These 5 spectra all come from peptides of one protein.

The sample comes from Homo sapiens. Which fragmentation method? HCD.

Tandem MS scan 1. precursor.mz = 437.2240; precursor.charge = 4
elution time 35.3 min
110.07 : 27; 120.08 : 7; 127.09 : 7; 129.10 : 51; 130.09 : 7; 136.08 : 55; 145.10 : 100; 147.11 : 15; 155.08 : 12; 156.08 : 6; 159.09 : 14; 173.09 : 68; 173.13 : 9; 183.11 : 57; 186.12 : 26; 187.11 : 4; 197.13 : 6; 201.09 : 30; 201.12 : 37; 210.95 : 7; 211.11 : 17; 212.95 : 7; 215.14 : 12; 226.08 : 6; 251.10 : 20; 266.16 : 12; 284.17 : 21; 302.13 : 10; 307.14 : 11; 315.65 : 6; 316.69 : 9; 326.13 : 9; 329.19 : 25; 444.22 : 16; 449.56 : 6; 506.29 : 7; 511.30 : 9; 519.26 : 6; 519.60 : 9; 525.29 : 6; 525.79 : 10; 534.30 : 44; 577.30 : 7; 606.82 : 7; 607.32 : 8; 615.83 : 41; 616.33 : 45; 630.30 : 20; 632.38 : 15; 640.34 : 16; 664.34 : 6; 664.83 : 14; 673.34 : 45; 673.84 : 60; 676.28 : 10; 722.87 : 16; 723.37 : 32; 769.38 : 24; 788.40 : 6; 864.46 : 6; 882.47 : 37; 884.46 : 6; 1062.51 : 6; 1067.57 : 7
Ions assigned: 147.11 (y1 +K), 284.17 (y2 +H), 511.30 (y4 +NL), 640.34 (y5 +E), 769.38 (y6 +E), 882.47 (y7 +L), 534.30 (y9++ +GK), 615.83 (y10++ +Y), 673.34 (y11++ +D), 722.87 (y12++ +V), 173.09 (b2 +TA), 302.13 (b3 +E), 129.10 (y1-H2O), 130.09 (y1-NH3), 266.16 (y2-H2O), 864.46 (y7-H2O), 525.29 (y9-H2O++), 606.82 (y10-H2O++), 664.34 (y11-H2O++), 664.83 (y11-NH3++), 155.08 (b2-H2O), 145.10 (a2), 186.12 (int(GK)), 201.09 (int(AE)), 110.07 (immonium H), 136.08 (immonium Y), 607.32 (y10-H2O++ iso1), 616.33 (y10++ iso1), 673.84 (y11++ iso1)
Plausible peptides:
#1 TAEVDYGKLEENLHK, 0.99

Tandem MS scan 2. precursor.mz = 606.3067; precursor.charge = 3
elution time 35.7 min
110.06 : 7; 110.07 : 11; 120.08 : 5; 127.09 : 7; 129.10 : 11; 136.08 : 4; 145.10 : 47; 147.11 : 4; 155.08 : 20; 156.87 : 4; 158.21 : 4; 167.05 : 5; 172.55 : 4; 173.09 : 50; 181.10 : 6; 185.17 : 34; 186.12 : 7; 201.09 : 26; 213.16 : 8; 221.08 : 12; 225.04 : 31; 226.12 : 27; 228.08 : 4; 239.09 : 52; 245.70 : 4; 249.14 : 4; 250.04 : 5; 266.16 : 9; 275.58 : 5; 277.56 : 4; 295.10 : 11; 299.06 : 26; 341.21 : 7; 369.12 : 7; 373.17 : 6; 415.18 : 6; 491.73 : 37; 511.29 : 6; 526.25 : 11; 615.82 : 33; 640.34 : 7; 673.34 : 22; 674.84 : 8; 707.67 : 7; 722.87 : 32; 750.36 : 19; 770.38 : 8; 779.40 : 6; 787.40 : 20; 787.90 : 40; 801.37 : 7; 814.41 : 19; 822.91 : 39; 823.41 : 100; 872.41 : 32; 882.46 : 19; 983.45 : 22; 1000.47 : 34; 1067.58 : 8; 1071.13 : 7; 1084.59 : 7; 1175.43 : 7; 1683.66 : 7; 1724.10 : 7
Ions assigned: 147.11 (y1 +K), 511.29 (y4 +NLH), 640.34 (y5 +E), 882.46 (y7 +LE), 1067.58 (y9 +GK), 615.82 (y10++ +Y), 673.34 (y11++ +D), 722.87 (y12++ +V), 787.40 (y13++ +E), 822.91 (y14++ +A), 173.09 (b2 +AT), 373.17 (b4 +AE), 129.10 (y1-H2O), 266.16 (y2-H2O), 814.41 (y14-NH3++), 155.08 (b2-H2O), 226.12 (b3-H2O), 145.10 (a2), 110.07 (immonium H), 136.08 (immonium Y)
Plausible peptides:
#1 ATAEVDYGKLEENLHK, 0.99

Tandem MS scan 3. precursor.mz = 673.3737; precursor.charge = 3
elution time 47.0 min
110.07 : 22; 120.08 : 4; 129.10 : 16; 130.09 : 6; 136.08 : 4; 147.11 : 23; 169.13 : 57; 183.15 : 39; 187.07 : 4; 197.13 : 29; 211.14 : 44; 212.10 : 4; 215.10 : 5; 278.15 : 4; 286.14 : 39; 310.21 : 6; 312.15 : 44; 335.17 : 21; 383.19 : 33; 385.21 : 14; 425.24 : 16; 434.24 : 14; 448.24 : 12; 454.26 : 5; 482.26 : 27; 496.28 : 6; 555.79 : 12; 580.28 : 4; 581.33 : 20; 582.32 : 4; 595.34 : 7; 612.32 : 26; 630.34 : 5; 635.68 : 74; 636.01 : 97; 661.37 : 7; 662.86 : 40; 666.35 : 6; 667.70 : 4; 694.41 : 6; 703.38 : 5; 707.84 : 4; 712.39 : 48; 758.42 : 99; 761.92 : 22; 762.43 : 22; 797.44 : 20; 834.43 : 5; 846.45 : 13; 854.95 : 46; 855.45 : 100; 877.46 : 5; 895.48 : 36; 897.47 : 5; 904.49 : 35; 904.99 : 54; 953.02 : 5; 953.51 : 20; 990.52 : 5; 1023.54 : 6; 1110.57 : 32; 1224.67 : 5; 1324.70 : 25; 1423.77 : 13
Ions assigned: 147.11 (y1 +K), 278.15 (y2 +M), 335.17 (y3 +G), 434.24 (y4 +V), 661.37 (y6 +NI), 758.42 (y7 +P), 895.48 (y8 +H), 448.24 (y8++), 1023.54 (y9 +Q), 1110.57 (y10 +S), 555.79 (y10++), 1324.70 (y12 +TL), 662.86 (y12++), 1423.77 (y13 +V), 712.39 (y13++), 761.92 (y14++ +V), 797.44 (y15++ +A), 854.95 (y16++ +D), 904.49 (y17++ +V), 953.02 (y18++ +P), 635.68 (y18+++), 211.14 (b2 +LP), 310.21 (b3 +V), 425.24 (b4 +D), 496.28 (b5 +A), 595.34 (b6 +V), 694.41 (b7 +V), 129.10 (y1-H2O), 130.09 (y1-NH3), 703.38 (y13-H2O++), 846.45 (y16-NH3++), 183.15 (a2), 667.70 (p-NH3+++), 169.13 (int(PV-CO)), 187.07 (int(DA)), 197.13 (int(PV)), 212.10 (int(PN)), 215.10 (int(VD)), 286.14 (int(VDA)), 312.15 (int(PVD)), 383.19 (int(PVDA)), 385.21 (int(VDAV)), 482.26 (int(PVDAV)), 581.33 (int(PVDAVV)), 110.07 (immonium H), 636.01 (y18+++ iso1), 762.43 (y14++ iso1), 904.99 (y17++ iso1)
Plausible peptides:
#1 LPVDAVVTLSQHPNIVGMK, 0.99

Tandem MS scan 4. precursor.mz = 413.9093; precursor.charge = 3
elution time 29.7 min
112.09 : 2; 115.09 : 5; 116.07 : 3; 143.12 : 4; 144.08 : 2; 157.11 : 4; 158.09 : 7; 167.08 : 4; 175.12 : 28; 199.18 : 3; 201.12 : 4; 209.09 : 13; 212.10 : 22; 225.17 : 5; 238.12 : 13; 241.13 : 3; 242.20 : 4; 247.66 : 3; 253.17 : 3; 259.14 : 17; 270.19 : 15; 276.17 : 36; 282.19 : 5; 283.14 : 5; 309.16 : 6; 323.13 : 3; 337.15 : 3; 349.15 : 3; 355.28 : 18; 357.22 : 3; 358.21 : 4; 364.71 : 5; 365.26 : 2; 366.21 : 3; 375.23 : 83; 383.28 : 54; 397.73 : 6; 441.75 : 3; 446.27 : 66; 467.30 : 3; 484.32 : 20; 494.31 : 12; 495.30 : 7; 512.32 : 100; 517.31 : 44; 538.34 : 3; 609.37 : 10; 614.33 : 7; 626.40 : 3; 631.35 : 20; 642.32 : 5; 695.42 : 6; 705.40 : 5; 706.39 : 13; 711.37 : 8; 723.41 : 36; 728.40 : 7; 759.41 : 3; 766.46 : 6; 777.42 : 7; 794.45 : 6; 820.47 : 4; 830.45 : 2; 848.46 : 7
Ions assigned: 175.12 (y1 +R), 276.17 (y2 +T), 375.23 (y3 +V), 446.27 (y4 +A), 517.31 (y5 +A), 631.35 (y6 +N), 728.40 (y7 +P), 364.71 (y7++), 270.19 (b2 +RL), 383.28 (b3 +I), 512.32 (b4 +E), 609.37 (b5 +P), 723.41 (b6 +N), 794.45 (b7 +A), 397.73 (b7++), 157.11 (y1-H2O), 158.09 (y1-NH3), 259.14 (y2-NH3), 357.22 (y3-H2O), 358.21 (y3-NH3), 614.33 (y6-NH3), 711.37 (y7-NH3), 253.17 (b2-NH3), 365.26 (b3-H2O), 494.31 (b4-H2O), 247.66 (b4-H2O++), 705.40 (b6-H2O), 706.39 (b6-NH3), 777.42 (b7-NH3), 848.46 (b8-NH3), 242.20 (a2), 355.28 (a3), 484.32 (a4), 695.42 (a6), 766.46 (a7), 201.12 (int(VT)), 212.10 (int(PN)), 283.14 (int(PNA)), 112.09 (immonium R-NH3)
Plausible peptides:
#1 RLIEPNAAVTR, 0.99

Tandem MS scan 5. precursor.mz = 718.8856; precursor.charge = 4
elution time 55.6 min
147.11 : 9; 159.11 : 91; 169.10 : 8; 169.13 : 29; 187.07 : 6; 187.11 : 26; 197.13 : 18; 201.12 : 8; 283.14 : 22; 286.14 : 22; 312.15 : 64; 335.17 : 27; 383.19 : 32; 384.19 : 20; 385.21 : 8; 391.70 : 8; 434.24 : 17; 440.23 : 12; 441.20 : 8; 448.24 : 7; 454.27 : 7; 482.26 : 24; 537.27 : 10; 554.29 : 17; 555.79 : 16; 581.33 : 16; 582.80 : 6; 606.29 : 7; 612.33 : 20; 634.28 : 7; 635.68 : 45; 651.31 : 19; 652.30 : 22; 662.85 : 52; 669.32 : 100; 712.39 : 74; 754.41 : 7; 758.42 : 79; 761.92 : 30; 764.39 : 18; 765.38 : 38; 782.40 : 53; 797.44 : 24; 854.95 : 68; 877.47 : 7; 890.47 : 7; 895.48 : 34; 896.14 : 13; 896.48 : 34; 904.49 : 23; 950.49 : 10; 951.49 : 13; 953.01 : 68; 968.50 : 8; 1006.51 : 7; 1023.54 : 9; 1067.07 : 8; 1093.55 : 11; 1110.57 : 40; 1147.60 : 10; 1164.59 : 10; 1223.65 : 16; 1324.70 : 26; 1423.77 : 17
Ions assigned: 147.11 (y1 +K), 335.17 (y3 +GM), 434.24 (y4 +V), 758.42 (y7 +PNI), 895.48 (y8 +H), 448.24 (y8++), 1023.54 (y9 +Q), 1110.57 (y10 +S), 555.79 (y10++), 1223.65 (y11 +L), 612.33 (y11++), 1324.70 (y12 +T), 662.85 (y12++), 1423.77 (y13 +V), 712.39 (y13++), 761.92 (y14++ +V), 797.44 (y15++ +A), 854.95 (y16++ +D), 904.49 (y17++ +V), 953.01 (y18++ +P), 635.68 (y18+++), 1067.07 (y20++ +DL), 896.14 (y26+++), 187.11 (b2 +SV), 968.50 (b10), 1006.51 (y9-NH3), 1093.55 (y10-NH3), 169.10 (b2-H2O), 950.49 (b10-H2O), 1147.60 (b12-NH3), 159.11 (a2), 169.13 (int(VP-CO)), 187.07 (int(DA)), 197.13 (int(VP)), 201.12 (int(VT)), 283.14 (int(PAN)), 286.14 (int(GLD)), 312.15 (int(PVD)), 383.19 (int(PVDA)), 384.19 (int(PANT)), 385.21 (int(VDAV)), 482.26 (int(PVDAV)), 554.29 (int(PANTGL)), 581.33 (int(PVDAVV)), 896.48 (y26+++ iso1)
Plausible peptides:
#1 SVPANTGLDLPVDAVVTLSQHPNIVGMK, 0.99

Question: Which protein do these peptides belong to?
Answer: 4-hydroxy-2-oxoglutarate aldolase, mitochondrial (HOGA1, Q86XE5).

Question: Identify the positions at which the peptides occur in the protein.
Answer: ATAEVDYGKLEENLHK (48-63), TAEVDYGKLEENLHK (49-63), SVPANTGLDLPVDAVVTLSQHPNIVGMK (169-196), LPVDAVVTLSQHPNIVGMK (178-196), RLIEPNAAVTR (271-281).

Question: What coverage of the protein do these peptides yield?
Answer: Coverage by residue: 55 of 327 (17%).